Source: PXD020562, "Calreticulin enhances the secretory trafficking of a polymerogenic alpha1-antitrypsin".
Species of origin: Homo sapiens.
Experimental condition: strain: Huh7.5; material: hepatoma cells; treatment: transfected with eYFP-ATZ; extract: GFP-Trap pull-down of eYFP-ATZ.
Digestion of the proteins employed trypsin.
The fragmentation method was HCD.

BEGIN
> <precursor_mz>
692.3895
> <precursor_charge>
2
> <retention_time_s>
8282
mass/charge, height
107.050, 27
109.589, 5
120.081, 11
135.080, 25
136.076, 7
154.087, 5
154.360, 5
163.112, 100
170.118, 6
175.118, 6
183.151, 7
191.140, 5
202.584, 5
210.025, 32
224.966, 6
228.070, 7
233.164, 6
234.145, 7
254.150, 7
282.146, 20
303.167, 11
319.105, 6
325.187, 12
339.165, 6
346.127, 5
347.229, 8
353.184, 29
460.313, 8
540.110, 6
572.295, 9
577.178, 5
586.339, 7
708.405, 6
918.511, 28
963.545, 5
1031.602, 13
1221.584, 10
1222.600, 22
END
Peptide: [Gln->pyro-Glu]-QGLAITDEILLSK - secure, 99%
Modifications: cyclisation to pyroglutamate on the N-terminus; Chemical formula: C62H106N14O21; Calculated monoisotopic mass: 1382.7657 Da; Intensity explained: 28%; Bond coverage: 6 of 12; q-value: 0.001; Protein match: Poly(A) polymerase alpha (PAPOLA, P51003); Protein positions: 343-355; Taxon: Homo sapiens
Interpreted peaks: 353.18 is b(4) | 918.51 is y(8) | 282.15 is b(3) | 1031.60 is y(9) | 325.19 is a(4) | 347.23 is y(3) | 460.31 is y(4) | 234.15 is y(2) | 254.15 is a(3) | 346.13 is internal TDE